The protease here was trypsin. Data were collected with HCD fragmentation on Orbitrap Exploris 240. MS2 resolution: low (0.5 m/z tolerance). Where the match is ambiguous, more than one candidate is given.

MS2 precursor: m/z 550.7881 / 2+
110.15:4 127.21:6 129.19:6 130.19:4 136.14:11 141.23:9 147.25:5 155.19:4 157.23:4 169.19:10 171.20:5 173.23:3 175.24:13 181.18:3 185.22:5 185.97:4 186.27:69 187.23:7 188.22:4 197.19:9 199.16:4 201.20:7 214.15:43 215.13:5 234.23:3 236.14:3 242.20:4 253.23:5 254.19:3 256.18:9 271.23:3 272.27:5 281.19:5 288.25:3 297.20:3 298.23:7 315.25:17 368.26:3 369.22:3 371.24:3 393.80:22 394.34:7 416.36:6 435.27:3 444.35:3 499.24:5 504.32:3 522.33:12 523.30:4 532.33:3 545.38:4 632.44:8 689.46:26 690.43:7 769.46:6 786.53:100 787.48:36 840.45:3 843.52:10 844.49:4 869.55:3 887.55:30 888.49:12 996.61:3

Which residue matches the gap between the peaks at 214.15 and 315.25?
A residue mass of 101.05, that of threonine (T), matches the observed gap of 101.10.

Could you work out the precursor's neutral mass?
From (m/z − 1.00728) × 2 we get 1099.562 Da.

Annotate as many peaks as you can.
175.24 (y1); 288.25 (y2); 416.36 (y3); 545.38 (y4); 632.44 (y5); 689.46 (y6); 786.53 (y7); 393.80 (y7²⁺); 887.55 (y8); 444.35 (y8²⁺); 214.15 (b2); 315.25 (b3); 157.23 (y1-H2O); 271.23 (y2-NH3); 769.46 (y7-NH3); 869.55 (y8-H2O); 197.19 (b2-NH3); 297.20 (b3-H2O); 298.23 (b3-NH3); 394.34 (b4-H2O); 186.27 (a2); 690.43 (y6+i); 787.48 (y7+i); 888.49 (y8+i)

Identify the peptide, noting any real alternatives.
NVTPGSEQIR
ID confidence: 99%
Other contenders: none

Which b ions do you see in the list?
b2 and b3.

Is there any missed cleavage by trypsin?
Zero missed sites.